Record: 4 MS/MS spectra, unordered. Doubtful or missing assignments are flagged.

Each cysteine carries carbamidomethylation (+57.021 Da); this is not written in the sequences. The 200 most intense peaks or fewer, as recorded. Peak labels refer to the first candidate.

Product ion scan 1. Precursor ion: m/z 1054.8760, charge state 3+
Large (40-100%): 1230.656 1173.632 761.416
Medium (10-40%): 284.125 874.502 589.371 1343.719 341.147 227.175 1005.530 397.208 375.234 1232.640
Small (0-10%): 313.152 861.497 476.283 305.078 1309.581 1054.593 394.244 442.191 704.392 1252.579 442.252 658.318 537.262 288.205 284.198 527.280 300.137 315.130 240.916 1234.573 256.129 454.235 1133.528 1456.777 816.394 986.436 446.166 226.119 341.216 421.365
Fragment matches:
288.205	y2+
375.234	y3+
476.283	y4+
589.371	y5+
704.392	y6+
761.416	y7+
874.502	y8+
1005.530	y9+
1173.632	y11+
1230.656	y12+
1343.719	y13+
284.198	b3+
341.216	b4+
527.280	b6+
658.318	b7+
816.394	b9+
1252.579	b13+
1133.528	b12-H2O+
1234.573	b13-H2O+
226.119	internal-GPA
227.175	internal-LL
256.129	internal-TGP
284.125	internal-PGE
300.137	internal-PAM
313.152	internal-TGPG
315.130	internal-AGGE
341.147	internal-GPGE
397.208	internal-PGEL
Candidate: LVAGGEMGTSTFTGPGELLLGPAMLGDITSLR via the M+1 peak (very high)

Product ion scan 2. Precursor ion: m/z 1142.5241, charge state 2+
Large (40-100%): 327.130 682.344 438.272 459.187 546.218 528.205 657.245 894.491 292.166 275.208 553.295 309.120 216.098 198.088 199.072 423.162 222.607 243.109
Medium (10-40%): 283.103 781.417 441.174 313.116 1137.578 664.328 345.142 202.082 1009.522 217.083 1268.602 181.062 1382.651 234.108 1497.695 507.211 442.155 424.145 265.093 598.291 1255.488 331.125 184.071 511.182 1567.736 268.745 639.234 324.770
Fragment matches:
275.208	y2+
438.272	y3+
553.295	y4+
682.344	y5+
781.417	y6+
894.491	y7+
1009.522	y8+
1137.578	y9+
1268.602	y10+
1382.651	y11+
217.083	b2+
345.142	b3+
459.187	b4+
546.218	b5+
664.328	y5-H2O+
199.072	b2-H2O+
327.130	b3-H2O+
441.174	b4-H2O+
442.155	b4-NH3+
528.205	b5-H2O+
657.245	b6-H2O+
184.071	internal-NS-H2O
198.088	internal-SQ-H2O
202.082	internal-NS
216.098	internal-SQ
243.109	internal-QN
292.166	internal-YK
313.116	internal-NSE-H2O
331.125	internal-NSE
507.211	internal-VEDY
Candidate: [Formyl]-TSQNSELNNMQDLVEDYKK (high)

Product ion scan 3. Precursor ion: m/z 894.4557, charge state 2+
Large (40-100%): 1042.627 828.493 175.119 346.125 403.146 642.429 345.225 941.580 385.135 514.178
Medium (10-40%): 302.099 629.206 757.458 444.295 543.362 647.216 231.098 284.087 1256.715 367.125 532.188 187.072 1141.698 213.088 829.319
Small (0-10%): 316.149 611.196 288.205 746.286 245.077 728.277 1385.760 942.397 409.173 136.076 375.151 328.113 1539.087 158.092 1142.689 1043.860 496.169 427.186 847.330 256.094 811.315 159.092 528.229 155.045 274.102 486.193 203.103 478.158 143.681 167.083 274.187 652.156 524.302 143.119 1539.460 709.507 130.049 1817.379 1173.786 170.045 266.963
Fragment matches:
175.119	y1+
288.205	y2+
345.225	y3+
444.295	y4+
543.362	y5+
642.429	y6+
757.458	y7+
828.493	y8+
941.580	y9+
1042.627	y10+
1141.698	y11+
1256.715	y12+
1385.760	y13+
302.099	b3+
403.146	b4+
532.188	b5+
647.216	b6+
746.286	b7+
847.330	b8+
158.092	y1-NH3+
155.045	b2-H2O+
284.087	b3-H2O+
385.135	b4-H2O+
514.178	b5-H2O+
629.206	b6-H2O+
728.277	b7-H2O+
829.319	b8-H2O+
942.397	b9-H2O+
274.102	a3+
375.151	a4+
187.072	internal-GE
203.103	internal-ET-CO
213.088	internal-ET-H2O
231.098	internal-ET
245.077	internal-ED
316.149	internal-DVT
328.113	internal-TED-H2O
346.125	internal-TED
Candidate: [Formyl]-SGETEDVTIADVVVGIR (moderate) or S[Formyl]GETEDVTIADVVVGIR (very low)
Same sequence; the site is what is uncertain.

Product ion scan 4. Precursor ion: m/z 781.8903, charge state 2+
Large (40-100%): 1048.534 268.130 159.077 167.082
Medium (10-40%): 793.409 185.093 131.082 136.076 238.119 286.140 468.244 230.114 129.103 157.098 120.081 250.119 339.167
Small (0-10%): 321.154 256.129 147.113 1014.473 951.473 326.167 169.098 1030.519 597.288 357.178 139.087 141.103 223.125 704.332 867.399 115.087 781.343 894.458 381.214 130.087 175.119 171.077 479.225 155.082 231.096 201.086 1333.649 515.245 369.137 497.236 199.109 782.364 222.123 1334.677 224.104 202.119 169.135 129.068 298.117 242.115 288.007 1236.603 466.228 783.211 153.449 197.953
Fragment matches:
147.113	y1+
381.214	y3+
468.244	y4+
597.288	y5+
793.409	y7+
894.458	y8+
951.473	y9+
1048.534	y10+
1236.603	y12+
1333.649	y13+
159.077	b2+
230.114	b3+
515.245	b6+
129.103	y1-H2O+
130.087	y1-NH3+
1030.519	y10-H2O+
497.236	b6-H2O+
131.082	a2+
202.119	a3+
141.103	internal-AP-CO
155.082	internal-PG
157.098	internal-PS-CO
167.082	internal-PS-H2O
169.098	internal-AP
185.093	internal-PS
199.109	internal-TP
238.119	internal-APS-H2O
256.129	internal-APS
268.130	internal-PST-H2O
286.140	internal-PST
357.178	internal-APST
120.081	imm(F)
Candidate: SAAPSTPGTPVESSFK (very high)

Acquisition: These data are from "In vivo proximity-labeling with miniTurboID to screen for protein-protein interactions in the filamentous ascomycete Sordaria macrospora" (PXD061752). Sample species: Sordaria macrospora. Proximity labeling (BioID) with a smaller miniTurboID biotin ligase was tested in the filamentous fungus Sordaria macrospora, using the STRIPAK interactor SCI1 as bait. Strains expressing SCI1-TurboID, SCI1-miniTurboID (complementing a sci1 deletion) or free TurboID (control) were grown in three biological replicates, and biotinylated proteins were enriched and identified by label-free LC-MS. The peptides come from proteins digested with trypsin. The mass spectrometer used for acquisition was Q Exactive HF. Fragment peaks have been charge-reduced to 1+ wherever their charge could be determined.